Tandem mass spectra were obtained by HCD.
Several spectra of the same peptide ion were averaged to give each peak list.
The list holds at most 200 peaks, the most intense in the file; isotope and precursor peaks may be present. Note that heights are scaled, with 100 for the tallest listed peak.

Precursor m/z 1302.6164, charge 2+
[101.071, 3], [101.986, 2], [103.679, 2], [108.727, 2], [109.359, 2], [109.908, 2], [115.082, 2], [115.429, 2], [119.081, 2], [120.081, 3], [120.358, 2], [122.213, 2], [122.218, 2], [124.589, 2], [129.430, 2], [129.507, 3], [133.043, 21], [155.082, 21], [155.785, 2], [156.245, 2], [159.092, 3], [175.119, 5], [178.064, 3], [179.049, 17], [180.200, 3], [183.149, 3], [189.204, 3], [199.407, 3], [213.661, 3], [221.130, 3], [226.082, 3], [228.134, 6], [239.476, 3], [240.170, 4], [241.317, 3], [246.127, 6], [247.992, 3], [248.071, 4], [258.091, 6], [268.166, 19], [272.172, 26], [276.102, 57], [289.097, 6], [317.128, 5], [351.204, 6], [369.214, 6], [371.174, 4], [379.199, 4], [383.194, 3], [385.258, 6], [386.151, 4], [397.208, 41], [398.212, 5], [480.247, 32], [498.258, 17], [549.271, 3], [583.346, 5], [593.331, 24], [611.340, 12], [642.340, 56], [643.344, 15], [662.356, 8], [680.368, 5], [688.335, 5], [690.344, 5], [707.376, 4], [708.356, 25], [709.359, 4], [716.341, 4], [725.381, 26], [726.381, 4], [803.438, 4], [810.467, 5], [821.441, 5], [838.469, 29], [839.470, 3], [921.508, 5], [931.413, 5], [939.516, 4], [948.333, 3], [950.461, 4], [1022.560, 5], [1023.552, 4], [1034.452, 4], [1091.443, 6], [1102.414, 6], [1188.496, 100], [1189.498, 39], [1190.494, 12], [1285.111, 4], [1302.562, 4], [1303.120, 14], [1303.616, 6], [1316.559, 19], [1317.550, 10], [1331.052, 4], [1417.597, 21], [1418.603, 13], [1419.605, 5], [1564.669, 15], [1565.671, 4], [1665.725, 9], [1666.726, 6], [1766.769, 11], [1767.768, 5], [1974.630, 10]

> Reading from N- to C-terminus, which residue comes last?
Arginine, R.

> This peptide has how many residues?
It has 22 residues.

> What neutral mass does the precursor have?
Take the m/z, subtract 1.00728, multiply what remains by 2, and you get 2603.218 Da.

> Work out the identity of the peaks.
101.071 (imm(Q)); 120.081 (imm(F)); 133.043 (imm(C(cam))); 155.082 (b2); 175.119 (y1); 228.134 (internal LN); 240.170 (a3); 258.091 (internal PC[+57.0215]); 268.166 (b3); 272.172 (y2); 369.214 (a4); 371.174 (internal PC[+57.0215]L); 379.199 (b4-H2O); 385.258 (y3); 386.151 (internal QPC[+57.0215]); 397.208 (b4); 398.212 (b4 M+1); 480.247 (b5-H2O); 498.258 (b5); 583.346 (a6); 593.331 (b6-H2O); 611.340 (b6); 642.340 (y5); 643.344 (y5 M+1); 707.376 (b7-H2O); 708.356 (b7-NH3); 709.359 (b7-NH3 M+1); 725.381 (b7); 726.381 (b7 M+1); 810.467 (a8); 821.441 (b8-NH3); 838.469 (b8); 839.470 (b8 M+1); 921.508 (b9-H2O); 931.413 (y7); 939.516 (b9); 1022.560 (b10-H2O); 1023.552 (b10-H2O M+1); 1091.443 (y8); 1188.496 (y9); 1189.498 (y9 M+1); 1190.494 (y9 M+2); 1316.559 (y10); 1317.550 (y10 M+1); 1417.597 (y11); 1418.603 (y11 M+1); 1419.605 (y11 M+2); 1564.669 (y12); 1565.671 (y12 M+1); 1665.725 (y13); 1666.726 (y13 M+1); 1766.769 (y14); 1767.768 (y14 M+1)

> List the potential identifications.
PGLETLNLTTFTQPC[+57.0215]C[+57.0215]EPC[+57.0215]LPR
Est. probability: 99%